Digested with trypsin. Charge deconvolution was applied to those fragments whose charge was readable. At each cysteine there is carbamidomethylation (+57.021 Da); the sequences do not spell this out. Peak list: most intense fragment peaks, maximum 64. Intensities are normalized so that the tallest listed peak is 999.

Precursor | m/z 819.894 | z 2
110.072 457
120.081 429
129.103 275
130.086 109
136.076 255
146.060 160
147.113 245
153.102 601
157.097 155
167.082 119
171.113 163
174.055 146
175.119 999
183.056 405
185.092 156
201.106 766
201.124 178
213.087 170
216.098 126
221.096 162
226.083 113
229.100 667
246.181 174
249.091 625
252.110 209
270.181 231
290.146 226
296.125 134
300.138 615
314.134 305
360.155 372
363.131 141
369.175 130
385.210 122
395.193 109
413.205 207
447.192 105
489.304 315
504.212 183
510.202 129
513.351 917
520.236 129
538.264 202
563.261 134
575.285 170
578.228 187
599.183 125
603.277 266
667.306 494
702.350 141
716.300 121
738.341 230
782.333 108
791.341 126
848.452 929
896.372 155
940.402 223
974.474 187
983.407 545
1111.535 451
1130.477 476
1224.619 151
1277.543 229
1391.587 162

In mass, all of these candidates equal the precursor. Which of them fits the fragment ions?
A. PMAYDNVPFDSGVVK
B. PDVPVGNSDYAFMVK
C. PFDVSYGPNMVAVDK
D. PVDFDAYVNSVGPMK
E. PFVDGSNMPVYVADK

A: PMAYDNVPFDSGVVK.

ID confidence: 99%
Interpreted peaks: {"848.452": "y8", "201.106": "a2", "229.100": "b2", "300.138": "b3", "120.081": "immonium F", "360.155": "internal PFD", "489.304": "y5", "129.103": "y1-H2O", "603.277": "internal PFDSGV", "136.076": "immonium Y", "147.113": "y1", "578.228": "b5", "504.212": "internal PFDSG", "246.181": "y2", "791.341": "b7", "130.086": "y1-NH3"}